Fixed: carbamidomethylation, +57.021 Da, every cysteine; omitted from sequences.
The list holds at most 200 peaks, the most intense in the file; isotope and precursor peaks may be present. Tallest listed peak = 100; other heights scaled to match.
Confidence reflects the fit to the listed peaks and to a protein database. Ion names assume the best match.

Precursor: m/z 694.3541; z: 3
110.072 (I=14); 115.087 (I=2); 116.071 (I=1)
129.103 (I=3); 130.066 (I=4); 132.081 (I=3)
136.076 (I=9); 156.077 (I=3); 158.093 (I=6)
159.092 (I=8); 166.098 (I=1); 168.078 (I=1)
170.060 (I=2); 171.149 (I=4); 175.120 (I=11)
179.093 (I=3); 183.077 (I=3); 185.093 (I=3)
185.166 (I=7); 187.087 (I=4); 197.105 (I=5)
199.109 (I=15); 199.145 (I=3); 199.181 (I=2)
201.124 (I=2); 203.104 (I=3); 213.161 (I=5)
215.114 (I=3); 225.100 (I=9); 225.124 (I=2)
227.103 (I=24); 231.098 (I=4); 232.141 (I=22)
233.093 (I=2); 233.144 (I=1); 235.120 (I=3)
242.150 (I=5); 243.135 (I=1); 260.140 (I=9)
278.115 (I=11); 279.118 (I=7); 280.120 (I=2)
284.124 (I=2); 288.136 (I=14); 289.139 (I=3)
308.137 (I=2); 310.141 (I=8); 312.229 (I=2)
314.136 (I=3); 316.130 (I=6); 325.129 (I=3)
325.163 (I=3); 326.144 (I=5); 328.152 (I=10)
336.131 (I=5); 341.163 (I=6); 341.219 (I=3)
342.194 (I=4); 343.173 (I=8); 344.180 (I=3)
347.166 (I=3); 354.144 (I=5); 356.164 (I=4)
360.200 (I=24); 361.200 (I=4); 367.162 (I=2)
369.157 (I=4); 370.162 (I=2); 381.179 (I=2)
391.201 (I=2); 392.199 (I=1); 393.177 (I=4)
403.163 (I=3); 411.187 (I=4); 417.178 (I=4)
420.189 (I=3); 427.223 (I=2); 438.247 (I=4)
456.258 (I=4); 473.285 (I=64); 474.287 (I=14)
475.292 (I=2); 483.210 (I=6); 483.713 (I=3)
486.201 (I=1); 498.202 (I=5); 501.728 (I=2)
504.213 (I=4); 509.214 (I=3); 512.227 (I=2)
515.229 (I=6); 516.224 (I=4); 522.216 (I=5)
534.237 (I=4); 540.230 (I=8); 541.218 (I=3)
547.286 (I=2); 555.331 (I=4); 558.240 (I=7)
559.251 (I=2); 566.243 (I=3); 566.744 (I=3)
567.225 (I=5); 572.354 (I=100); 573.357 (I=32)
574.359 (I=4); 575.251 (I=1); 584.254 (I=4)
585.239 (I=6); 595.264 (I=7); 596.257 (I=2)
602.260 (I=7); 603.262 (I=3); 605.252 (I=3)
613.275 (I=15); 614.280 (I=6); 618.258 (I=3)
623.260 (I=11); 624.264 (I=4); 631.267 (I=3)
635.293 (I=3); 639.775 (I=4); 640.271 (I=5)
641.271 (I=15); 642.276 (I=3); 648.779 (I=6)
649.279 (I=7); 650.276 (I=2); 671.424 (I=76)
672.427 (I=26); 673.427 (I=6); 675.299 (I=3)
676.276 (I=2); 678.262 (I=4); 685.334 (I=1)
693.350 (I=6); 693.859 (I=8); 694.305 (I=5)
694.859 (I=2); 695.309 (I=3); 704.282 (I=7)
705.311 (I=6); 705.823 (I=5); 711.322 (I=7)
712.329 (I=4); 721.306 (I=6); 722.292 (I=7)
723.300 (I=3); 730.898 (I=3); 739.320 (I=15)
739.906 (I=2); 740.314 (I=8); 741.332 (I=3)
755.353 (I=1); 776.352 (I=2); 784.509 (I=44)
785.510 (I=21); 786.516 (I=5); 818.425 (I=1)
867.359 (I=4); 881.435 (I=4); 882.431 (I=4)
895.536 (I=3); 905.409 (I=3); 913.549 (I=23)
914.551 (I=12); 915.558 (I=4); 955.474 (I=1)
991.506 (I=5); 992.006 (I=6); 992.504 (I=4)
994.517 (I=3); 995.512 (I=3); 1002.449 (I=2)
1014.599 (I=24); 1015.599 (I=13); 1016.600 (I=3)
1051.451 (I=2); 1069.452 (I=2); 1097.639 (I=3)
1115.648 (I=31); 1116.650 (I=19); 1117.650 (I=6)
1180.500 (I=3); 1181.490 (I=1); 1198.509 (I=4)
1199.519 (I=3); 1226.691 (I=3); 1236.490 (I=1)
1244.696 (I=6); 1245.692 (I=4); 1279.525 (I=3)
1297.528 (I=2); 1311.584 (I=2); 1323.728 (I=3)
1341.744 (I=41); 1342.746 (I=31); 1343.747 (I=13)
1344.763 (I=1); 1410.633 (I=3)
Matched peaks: [(175.120, "y(1) +R"), (232.141, "y(2) +G"), (360.200, "y(3) +Q"), (473.285, "y(4) +L"), (572.354, "y(5) +V"), (671.424, "y(6) +V"), (784.509, "y(7) +L"), (913.549, "y(8) +E"), (1014.599, "y(9) +T"), (1115.648, "y(10) +T"), (1244.696, "y(11) +E"), (1341.744, "y(12) +P"), (739.906, "y(13)²⁺ +H"), (991.506, "y(17)²⁺"), (1297.528, "b(11)"), (649.279, "b(11)²⁺"), (1410.633, "b(12) +L"), (705.823, "b(12)²⁺"), (755.353, "b(13)²⁺ +V"), (158.093, "y(1)-NH3"), (215.114, "y(2)-NH3"), (343.173, "y(3)-NH3"), (456.258, "y(4)-NH3"), (555.331, "y(5)-NH3"), (895.536, "y(8)-H2O"), (1097.639, "y(10)-H2O"), (1226.691, "y(11)-H2O"), (1323.728, "y(12)-H2O"), (730.898, "y(13)-H2O²⁺"), (183.077, "b(2)-H2O"), (369.157, "b(3)-H2O"), (498.202, "b(4)-H2O"), (585.239, "b(5)-H2O"), (722.292, "b(6)-H2O"), (1279.525, "b(11)-H2O"), (640.271, "b(11)-H2O²⁺"), (171.149, "int VV-CO"), (185.093, "int TT-H2O"), (185.166, "int LV-CO"), (197.105, "int SH-CO"), (199.109, "int PE-CO"), (199.145, "int VV"), (203.104, "int TT"), (213.161, "int LV"), (225.100, "int SH"), (225.124, "int EL-H2O"), (227.103, "int PE"), (231.098, "int ET"), (235.120, "int HP"), (242.150, "int LQ"), (243.135, "int EL"), (260.140, "int TW-CO"), (288.136, "int TW"), (310.141, "int PET-H2O"), (312.229, "int LVV"), (316.130, "int WE"), (328.152, "int PET"), (336.131, "int ESH-H2O"), (341.219, "int VLQ"), (354.144, "int ESH"), (403.163, "int WES"), (417.178, "int TWE"), (504.213, "int TWES"), (558.240, "int PETTE"), (110.072, "immonium H"), (159.092, "immonium W"), (233.144, "y(2) iso1"), (289.139, "int TW iso1"), (344.180, "y(3)-NH3 iso1"), (474.287, "y(4) iso1"), (475.292, "y(4) iso2"), (573.357, "y(5) iso1"), (574.359, "y(5) iso2"), (672.427, "y(6) iso1"), (673.427, "y(6) iso2"), (723.300, "b(6)-H2O iso1"), (785.510, "y(7) iso1"), (786.516, "y(7) iso2"), (914.551, "y(8) iso1"), (915.558, "y(8) iso2"), (992.006, "y(17)²⁺ iso1"), (992.504, "y(17)²⁺ iso2"), (1015.599, "y(9) iso1"), (1016.600, "y(9) iso2"), (1116.650, "y(10) iso1"), (1117.650, "y(10) iso2"), (1245.692, "y(11) iso1"), (1342.746, "y(12) iso1"), (1343.747, "y(12) iso2")]
Candidate sequences:
* (+42.01)-GTWESHPETTELVVLQGR (90%)
PTMs: acetylation on the N-terminus
Elemental formula: C91H141N25O31
Mass error: +8.6 ppm
From protein: Guanine nucleotide-binding protein-like 1 (GNL1, P36915)
Residues: 528-545
Species: Homo sapiens
Neutral mass: 2080.040 Da

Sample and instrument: The origin of the sample is Homo sapiens. The proteins were cleaved with trypsin. Note that fragmentation was by HCD.